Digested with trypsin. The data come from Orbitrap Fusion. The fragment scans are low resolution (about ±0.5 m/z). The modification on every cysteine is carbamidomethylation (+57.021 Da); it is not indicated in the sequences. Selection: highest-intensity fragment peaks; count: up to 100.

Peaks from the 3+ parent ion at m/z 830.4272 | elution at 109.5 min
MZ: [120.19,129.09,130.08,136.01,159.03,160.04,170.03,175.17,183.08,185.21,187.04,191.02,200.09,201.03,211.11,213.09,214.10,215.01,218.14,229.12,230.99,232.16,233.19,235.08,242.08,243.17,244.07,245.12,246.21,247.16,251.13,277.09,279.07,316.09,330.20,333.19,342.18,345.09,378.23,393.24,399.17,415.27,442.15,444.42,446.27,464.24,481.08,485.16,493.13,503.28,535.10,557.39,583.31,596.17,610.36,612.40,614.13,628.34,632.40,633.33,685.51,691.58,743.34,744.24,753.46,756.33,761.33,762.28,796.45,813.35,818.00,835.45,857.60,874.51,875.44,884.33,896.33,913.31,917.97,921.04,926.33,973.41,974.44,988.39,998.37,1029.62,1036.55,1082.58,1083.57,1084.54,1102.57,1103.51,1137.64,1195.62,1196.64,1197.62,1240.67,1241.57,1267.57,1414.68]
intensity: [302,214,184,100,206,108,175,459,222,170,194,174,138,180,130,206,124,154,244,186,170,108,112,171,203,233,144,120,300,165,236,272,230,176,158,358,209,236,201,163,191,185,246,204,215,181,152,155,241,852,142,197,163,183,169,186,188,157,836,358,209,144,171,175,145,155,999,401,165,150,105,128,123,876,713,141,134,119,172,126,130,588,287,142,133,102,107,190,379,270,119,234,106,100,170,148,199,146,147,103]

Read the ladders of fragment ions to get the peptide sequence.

The precursor's neutral mass is 2488.260 Da, given m/z 830.4272 and charge 3+.

y series, C-terminal end first, starting from the mass of water plus a proton (19.018):
y1 175.17: +156.15 = R
y2 246.21: +71.04 = A
y3 333.19: +86.98 = S
y4 446.27: +113.08 = L/I
y5 503.28: +57.01 = G
y6 632.40: +129.12 = E
y7 761.33: +128.93 = E
y8 874.51: +113.18 = L/I
y9 973.41: +98.90 = V
y10 1102.57: +129.16 = E
Mass difference, last y ion to MH+: 1386.70 = an unresolved gap

b series (read from the N-terminus; start 1.007, a proton):
b 345.09: +344.08 = an unresolved gap
b 444.42: +99.33 = V
b 557.39: +112.97 = L/I
b 628.34: +70.95 = A
b 756.33: +127.99 = K/Q
b 884.33: +128.00 = K/Q
b 1240.67: +356.34 = an unresolved gap

Across the two ladders, b 1240.67 to the complement of y 1102.57: 147.03 = F

What the steps support is [gap 344.08]VLA(K/Q)(K/Q)[gap 356.34]FEVLEEGLSAR; they leave the rest open. Each L may be isoleucine.

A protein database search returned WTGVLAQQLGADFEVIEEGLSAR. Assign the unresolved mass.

Gap 344.08 -> WTG (344.148)
Gap 356.34 -> LGAD (356.170)
Its calculated mass is 2488.260 Da, and the precursor gives 2488.260.

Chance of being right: 0.99
Assigned peaks: imm F (120.19); imm W (159.03); y(1) (175.17); y(2)-NH3 (229.12); y(2) (246.21); y(3) (333.19); b(3) (345.09); b(4) (444.42); y(4) (446.27); y(5) (503.28); b(5) (557.39); b(6)-H2O (610.36); b(6) (628.34); y(6) (632.40); y(6) iso1 (633.33); y(7)-H2O (743.34); b(7) (756.33); y(7) (761.33); y(7) iso1 (762.28); y(8) (874.51); b(8) (884.33); y(9) (973.41); y(9) iso1 (974.44); b(10)-H2O (1036.55); y(10) (1102.57); b(12) (1240.67); b(12) iso1 (1241.57)